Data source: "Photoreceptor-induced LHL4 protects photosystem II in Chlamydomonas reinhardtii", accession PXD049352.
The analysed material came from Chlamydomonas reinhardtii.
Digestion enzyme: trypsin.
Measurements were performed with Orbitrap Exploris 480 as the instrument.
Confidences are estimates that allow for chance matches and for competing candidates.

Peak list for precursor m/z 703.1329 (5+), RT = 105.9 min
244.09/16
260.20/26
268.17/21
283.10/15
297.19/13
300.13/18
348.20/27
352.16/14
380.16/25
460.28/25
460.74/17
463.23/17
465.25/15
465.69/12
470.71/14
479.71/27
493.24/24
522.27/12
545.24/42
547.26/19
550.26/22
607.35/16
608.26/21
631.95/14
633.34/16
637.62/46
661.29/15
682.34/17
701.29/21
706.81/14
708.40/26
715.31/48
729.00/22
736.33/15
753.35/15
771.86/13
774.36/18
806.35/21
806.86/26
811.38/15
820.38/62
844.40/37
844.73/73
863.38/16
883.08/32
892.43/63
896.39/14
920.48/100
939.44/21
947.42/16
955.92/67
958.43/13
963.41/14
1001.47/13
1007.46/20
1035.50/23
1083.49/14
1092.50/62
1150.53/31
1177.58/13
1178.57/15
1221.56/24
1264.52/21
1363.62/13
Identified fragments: no assignments
Top candidate: no confident match
Neutral mass: 3510.628 Da